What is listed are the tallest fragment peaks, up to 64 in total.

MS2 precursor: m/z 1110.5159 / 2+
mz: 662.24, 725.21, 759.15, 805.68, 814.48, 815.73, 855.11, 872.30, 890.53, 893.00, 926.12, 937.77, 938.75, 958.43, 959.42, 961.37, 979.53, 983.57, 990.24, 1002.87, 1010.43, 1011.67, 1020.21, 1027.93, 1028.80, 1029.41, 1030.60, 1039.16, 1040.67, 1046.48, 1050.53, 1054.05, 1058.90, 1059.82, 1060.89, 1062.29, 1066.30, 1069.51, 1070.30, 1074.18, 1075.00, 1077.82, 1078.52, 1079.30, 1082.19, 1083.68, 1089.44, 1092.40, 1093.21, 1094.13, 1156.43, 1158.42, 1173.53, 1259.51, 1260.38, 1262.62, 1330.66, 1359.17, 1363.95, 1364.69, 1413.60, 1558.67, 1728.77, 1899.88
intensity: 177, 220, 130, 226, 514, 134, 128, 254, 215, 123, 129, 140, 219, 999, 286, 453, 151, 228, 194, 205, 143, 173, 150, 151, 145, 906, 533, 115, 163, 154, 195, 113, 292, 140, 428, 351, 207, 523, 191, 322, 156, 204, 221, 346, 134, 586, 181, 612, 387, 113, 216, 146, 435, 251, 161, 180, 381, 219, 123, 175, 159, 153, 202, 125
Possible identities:
1) (ac)-SSSSSDPSLATEAPQAAVTSER	0.99
PTMs: acetylation on the N-terminus
Formula: C89H146N26O40
Calculated monoisotopic mass: 2219.0190 Da
Explained intensity: 41%
Bonds covered: 8 of 21
Precursor neutral mass: 2219.017 Da
Assigned peaks:
662.24 → y6
759.15 → b8-18
814.48 → y16(2+)
872.30 → b9-18
958.43 → y9
959.42 → y9 M+1
961.37 → b10
1029.41 → y10
1030.60 → y10 M+1
1062.29 → b11
1158.42 → y11
1173.53 → b12-18
1259.51 → y12
1260.38 → y12 M+1
1262.62 → b13
1330.66 → y13
1558.67 → b16
1728.77 → b18
1899.88 → y19-17 or b20-17

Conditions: enzyme=trypsin. Fragmentation mode: CID. Fragment m/z values are accurate only to about 0.5.